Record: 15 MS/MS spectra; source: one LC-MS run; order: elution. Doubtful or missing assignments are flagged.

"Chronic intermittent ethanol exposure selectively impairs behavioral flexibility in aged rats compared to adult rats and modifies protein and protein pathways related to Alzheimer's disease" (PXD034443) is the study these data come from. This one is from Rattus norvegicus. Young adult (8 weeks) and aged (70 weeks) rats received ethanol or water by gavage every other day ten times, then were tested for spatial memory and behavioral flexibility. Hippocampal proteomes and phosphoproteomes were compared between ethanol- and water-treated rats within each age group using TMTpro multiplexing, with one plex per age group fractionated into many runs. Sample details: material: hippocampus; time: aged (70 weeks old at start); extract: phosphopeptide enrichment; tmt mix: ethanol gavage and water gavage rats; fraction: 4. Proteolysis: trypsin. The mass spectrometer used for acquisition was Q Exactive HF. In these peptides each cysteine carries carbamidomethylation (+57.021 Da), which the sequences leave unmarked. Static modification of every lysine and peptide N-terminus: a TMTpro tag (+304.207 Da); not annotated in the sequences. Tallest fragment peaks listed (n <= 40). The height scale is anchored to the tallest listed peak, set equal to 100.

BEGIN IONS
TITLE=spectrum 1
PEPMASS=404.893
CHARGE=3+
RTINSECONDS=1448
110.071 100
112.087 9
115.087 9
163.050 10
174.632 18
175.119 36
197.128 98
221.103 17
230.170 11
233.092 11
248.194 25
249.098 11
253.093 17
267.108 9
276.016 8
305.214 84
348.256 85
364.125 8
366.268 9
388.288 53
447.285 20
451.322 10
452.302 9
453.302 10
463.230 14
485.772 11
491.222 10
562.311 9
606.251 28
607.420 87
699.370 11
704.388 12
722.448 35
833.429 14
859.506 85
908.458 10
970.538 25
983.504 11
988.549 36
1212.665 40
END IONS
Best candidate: unassigned

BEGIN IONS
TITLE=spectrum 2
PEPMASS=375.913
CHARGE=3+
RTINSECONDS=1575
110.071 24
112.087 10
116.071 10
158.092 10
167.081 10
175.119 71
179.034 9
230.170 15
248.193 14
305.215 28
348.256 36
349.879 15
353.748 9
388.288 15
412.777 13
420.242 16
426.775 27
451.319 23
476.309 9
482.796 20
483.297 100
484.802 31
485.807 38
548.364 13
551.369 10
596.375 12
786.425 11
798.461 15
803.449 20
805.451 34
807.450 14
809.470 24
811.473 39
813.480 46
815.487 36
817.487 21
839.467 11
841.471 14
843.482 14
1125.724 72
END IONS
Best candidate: no reliable match

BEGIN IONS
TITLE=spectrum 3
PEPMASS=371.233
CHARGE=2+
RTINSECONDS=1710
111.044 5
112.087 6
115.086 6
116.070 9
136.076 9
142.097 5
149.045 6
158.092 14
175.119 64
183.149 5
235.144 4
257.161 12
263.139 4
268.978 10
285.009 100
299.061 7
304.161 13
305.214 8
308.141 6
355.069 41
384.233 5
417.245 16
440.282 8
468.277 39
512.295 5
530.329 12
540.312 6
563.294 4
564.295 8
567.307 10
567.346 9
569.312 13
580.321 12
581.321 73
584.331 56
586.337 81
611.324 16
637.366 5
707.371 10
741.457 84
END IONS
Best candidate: unassigned

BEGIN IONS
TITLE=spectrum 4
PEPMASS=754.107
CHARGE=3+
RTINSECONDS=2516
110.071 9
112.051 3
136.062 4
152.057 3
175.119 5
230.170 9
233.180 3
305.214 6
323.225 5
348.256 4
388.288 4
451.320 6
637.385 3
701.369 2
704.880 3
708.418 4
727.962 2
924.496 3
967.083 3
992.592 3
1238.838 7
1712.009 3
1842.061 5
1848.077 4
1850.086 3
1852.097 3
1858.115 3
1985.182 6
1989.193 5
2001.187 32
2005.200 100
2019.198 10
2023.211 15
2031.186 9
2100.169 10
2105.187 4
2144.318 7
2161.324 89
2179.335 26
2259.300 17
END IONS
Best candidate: KKS(ph)SEAGEK
Confidence: 90%
Annotated peaks: {"305.214": "intact tag", "451.320": "y1", "637.385": "y3", "708.418": "y4", "727.962": "b5-H3PO4++", "924.496": "y6", "1238.838": "b3-H3PO4", "1712.009": "b8-H3PO4"}

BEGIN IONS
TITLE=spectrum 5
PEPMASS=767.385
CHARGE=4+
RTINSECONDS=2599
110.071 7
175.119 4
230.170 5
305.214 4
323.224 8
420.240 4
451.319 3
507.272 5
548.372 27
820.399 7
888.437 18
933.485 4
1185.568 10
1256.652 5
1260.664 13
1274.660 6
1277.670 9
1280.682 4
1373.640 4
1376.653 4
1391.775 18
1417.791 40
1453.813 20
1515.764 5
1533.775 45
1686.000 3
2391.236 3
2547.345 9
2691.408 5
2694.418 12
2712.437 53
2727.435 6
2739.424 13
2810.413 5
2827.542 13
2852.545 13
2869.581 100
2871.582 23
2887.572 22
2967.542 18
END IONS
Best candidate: no confident match

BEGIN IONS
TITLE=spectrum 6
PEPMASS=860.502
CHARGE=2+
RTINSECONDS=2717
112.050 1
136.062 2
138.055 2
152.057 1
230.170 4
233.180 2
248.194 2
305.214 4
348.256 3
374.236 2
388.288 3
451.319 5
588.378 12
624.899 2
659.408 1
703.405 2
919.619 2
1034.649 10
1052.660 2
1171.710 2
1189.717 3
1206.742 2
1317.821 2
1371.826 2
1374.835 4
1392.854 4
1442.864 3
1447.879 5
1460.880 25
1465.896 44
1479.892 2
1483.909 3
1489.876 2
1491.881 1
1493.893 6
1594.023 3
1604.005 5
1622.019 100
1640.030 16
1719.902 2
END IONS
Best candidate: SPVASSIWHK
Confidence: 25%
Next best: something unlisted, probability 75%
Annotated peaks: {"305.214": "intact tag", "451.319": "y1", "588.378": "b3", "659.408": "b4"}

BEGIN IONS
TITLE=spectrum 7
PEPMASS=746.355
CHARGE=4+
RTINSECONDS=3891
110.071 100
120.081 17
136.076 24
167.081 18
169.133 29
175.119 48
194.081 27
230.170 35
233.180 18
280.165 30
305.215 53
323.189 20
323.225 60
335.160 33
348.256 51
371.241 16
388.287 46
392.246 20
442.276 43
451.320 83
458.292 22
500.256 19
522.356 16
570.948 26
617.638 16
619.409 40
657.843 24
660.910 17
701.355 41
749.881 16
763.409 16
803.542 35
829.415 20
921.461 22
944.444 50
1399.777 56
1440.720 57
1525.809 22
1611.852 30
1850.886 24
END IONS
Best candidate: RQPMPSPSEGSLS(ph)SGGVDQGSDAPVR
Confidence: 30%
Next best: RQPMPSPSEGSLSS(ph)GGVDQGSDAPVR, probability 25%; RQPMPSPSEGS(ph)LSSGGVDQGSDAPVR, probability 15%; RQPMPS(ph)PSEGSLSSGGVDQGSDAPVR, probability 15%
Too few site-determining ions to place the modification firmly.
Annotated peaks, taking the likeliest candidate: {"175.119": "y1", "305.215": "intact tag", "371.241": "y3", "442.276": "y4", "657.843": "b9++", "701.355": "y7", "829.415": "y8", "921.461": "b16-H3PO4++", "944.444": "y9", "1440.720": "b11-H2O"}

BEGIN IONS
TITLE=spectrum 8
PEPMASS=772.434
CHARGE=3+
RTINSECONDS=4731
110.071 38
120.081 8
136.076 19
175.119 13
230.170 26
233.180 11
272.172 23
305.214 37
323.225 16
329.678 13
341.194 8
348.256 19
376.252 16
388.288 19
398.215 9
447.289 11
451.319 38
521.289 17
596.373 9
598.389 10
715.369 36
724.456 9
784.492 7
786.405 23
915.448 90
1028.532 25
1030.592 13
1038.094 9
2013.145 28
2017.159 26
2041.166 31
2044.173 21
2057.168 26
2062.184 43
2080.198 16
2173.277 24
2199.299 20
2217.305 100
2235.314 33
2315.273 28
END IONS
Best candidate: AAGPTS(ph)KTESVFK
Confidence: 35%
Next best: AAGPT(ph)SKTESVFK, probability 25%; AAGPTSKT(ph)ESVFK, probability 15%; something unlisted, probability 25%
Too few site-determining ions to place the modification firmly.
Annotated peaks, taking the likeliest candidate: {"120.081": "imm(F)", "305.214": "intact tag", "348.256": "a1", "376.252": "b1", "447.289": "b2", "451.319": "y1", "598.389": "y2", "784.492": "y4", "2315.273": "p"}

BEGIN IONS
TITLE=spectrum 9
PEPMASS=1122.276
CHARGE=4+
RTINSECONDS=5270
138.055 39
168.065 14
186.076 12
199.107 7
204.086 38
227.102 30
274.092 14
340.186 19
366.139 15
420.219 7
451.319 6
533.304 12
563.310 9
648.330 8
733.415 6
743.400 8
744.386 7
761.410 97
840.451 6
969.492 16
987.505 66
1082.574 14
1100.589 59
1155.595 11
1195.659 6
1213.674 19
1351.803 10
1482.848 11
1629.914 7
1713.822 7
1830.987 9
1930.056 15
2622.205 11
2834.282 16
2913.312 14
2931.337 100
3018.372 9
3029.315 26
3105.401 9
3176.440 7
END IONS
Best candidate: no confident match

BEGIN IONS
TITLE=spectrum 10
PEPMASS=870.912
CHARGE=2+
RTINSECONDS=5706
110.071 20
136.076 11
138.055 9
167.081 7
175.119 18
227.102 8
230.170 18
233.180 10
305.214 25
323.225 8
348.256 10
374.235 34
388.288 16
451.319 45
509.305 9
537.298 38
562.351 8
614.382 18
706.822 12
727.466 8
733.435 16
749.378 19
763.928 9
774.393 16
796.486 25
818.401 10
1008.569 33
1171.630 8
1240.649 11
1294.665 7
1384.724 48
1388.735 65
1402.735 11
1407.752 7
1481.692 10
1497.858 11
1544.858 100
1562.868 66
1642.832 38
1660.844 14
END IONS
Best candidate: S(ph)YPDS(ph)LYK
Confidence: 90%
Annotated peaks: {"136.076": "imm(Y)", "305.214": "intact tag", "451.319": "y1", "537.298": "b2-H3PO4", "614.382": "y2", "727.466": "y3", "749.378": "b4-H3PO4", "796.486": "y4-H3PO4", "1008.569": "y6-H3PO4", "1171.630": "y7-H3PO4"}

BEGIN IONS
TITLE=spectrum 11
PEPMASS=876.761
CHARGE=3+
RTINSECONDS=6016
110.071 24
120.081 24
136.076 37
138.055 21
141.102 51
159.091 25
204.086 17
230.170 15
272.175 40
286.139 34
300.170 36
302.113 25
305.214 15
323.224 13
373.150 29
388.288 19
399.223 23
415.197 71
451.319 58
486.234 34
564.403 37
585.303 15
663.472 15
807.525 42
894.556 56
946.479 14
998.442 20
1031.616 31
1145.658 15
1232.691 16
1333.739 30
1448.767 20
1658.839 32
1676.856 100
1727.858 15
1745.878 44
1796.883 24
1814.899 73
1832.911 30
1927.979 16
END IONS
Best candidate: no reliable match

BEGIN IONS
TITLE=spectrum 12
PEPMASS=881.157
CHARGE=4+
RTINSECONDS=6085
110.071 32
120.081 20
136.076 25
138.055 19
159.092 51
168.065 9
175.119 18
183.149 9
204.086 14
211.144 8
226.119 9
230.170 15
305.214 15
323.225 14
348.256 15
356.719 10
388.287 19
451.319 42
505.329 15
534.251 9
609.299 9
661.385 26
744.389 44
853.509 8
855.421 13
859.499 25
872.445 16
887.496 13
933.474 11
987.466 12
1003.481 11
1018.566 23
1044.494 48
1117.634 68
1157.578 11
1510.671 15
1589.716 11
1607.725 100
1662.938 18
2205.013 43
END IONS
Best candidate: SLSS(ph)PFWQPLYSHPPGMHTYSQPYSSR
Confidence: 70%
Next best: SLS(ph)SPFWQPLYSHPPGMHTYSQPYSSR, probability 20%
Too few site-determining ions to place the modification firmly.
Annotated peaks, taking the likeliest candidate: {"110.071": "imm(H)", "120.081": "imm(F)", "136.076": "imm(Y)", "159.092": "imm(W)", "175.119": "y1", "183.149": "int. PL-CO", "211.144": "int. PL", "226.119": "int. QP", "305.214": "intact tag", "505.329": "b2", "609.299": "y5", "661.385": "b4-H3PO4", "1003.481": "b6", "1510.671": "y13", "1589.716": "y14-H2O", "1607.725": "y14", "2205.013": "y19"}

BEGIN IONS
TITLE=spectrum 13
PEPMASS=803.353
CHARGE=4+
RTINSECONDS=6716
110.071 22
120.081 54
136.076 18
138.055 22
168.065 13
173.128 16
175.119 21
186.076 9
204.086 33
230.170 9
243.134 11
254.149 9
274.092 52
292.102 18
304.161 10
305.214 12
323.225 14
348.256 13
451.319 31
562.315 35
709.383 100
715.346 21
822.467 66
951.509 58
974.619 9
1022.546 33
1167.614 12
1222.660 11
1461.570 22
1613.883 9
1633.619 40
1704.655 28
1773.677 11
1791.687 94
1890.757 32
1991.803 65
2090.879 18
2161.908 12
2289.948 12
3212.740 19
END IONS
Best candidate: EQFLEAVTVSAGDEEEDEDGS(ph)REER
Confidence: 98%
Annotated peaks: {"120.081": "imm(F)", "175.119": "y1", "243.134": "int. LE", "304.161": "y2", "305.214": "intact tag", "562.315": "b2", "709.383": "b3", "715.346": "y6-H3PO4", "822.467": "b4", "951.509": "b5", "1022.546": "b6", "1222.660": "b8", "1461.570": "y12-H3PO4", "1633.619": "y14-H3PO4", "1704.655": "y15-H3PO4", "1791.687": "y16-H3PO4", "1890.757": "y17-H3PO4", "1991.803": "y18-H3PO4", "2090.879": "y19-H3PO4", "2161.908": "y20-H3PO4"}

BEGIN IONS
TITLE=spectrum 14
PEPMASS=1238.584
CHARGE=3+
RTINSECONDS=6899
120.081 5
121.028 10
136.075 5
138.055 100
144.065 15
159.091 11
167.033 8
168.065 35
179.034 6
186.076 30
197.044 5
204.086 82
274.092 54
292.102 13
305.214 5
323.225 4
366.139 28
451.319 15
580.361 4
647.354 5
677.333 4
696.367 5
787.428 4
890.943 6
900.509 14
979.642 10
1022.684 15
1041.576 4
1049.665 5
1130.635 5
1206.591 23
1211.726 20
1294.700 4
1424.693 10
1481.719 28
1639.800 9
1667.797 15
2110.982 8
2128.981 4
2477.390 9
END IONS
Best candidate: unassigned

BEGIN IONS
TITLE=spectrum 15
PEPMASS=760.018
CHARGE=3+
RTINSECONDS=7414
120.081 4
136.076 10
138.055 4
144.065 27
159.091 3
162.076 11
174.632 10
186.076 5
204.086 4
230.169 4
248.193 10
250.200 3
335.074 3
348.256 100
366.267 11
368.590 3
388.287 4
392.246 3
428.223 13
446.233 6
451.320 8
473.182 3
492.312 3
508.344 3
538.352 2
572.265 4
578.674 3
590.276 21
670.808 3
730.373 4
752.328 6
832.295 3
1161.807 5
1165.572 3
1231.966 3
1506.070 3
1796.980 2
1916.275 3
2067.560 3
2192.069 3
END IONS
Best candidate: no reliable match